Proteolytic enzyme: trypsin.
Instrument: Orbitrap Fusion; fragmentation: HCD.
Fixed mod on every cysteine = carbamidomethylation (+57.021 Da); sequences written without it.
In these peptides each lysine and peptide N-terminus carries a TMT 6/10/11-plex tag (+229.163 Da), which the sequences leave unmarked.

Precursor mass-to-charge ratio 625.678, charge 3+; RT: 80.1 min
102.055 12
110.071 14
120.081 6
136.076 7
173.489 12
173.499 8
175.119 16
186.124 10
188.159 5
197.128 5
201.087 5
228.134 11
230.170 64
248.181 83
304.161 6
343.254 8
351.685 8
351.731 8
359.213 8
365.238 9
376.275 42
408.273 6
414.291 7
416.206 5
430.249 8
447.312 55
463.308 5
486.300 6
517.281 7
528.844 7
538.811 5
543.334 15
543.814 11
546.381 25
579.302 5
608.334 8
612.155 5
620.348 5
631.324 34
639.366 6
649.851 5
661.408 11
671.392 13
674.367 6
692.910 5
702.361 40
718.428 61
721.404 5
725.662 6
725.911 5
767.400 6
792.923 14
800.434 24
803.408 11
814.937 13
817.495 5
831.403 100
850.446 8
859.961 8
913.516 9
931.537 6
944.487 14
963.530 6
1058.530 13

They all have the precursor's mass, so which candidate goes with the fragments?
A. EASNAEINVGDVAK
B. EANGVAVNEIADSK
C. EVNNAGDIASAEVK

EASNAEINVGDVAK (A).

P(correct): 99%
Peak annotations:
102.06,imm(E)
201.09,internal AE
228.13,internal IN
230.17,whole tag
359.21,b1
376.28,y1
430.25,b2
447.31,y2
517.28,b3
546.38,y3
631.32,b4
661.41,y4
674.37,a5
702.36,b5
718.43,y5
803.41,a6
817.50,y6
831.40,b6
931.54,y7
944.49,b7
1058.53,b8